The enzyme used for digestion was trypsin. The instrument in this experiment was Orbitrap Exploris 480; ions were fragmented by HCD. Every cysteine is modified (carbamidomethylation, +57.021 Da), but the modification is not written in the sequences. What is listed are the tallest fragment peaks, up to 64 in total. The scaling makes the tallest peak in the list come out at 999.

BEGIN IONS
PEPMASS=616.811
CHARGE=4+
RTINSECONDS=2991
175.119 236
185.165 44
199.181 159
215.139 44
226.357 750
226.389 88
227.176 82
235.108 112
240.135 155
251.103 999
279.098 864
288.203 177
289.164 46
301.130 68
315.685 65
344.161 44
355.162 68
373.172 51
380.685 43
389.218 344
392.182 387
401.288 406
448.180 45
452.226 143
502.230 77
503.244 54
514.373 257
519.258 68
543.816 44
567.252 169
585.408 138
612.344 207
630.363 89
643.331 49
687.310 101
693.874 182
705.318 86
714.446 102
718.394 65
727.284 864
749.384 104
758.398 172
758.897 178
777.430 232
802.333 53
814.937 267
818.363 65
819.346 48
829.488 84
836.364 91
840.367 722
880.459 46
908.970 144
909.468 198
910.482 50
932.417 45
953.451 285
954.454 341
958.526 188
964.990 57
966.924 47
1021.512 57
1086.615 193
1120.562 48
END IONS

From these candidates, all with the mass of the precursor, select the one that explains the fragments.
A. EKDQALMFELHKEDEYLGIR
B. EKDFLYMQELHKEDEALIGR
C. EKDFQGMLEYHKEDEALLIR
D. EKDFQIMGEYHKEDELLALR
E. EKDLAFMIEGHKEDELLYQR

EKDFQGMLEYHKEDEALLIR (C).

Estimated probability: 0.99
Identified fragments: 175.12 y1, 240.14 b2-H2O, 288.20 y2, 344.16 b6-H2O^2+, 355.16 b3-H2O, 373.17 b3, 401.29 y3, 448.18 internal DFQG, 502.23 b4-H2O, 514.37 y4, 519.26 internal KDFQ, 543.82 y9^2+, 585.41 y5, 612.34 y10^2+, 687.31 b6-H2O, 693.87 y11^2+, 705.32 b6, 714.45 y6, 749.38 y12-H2O^2+, 758.40 y12^2+, 758.90 y12^2+ M+1, 814.94 y13^2+, 819.35 b7-NH3, 829.49 y7, 836.36 b7, 880.46 y14^2+, 908.97 y15^2+, 909.47 y15^2+ M+1, 932.42 b8-NH3, 958.53 y8, 966.92 b16-H2O^2+, 1086.62 y9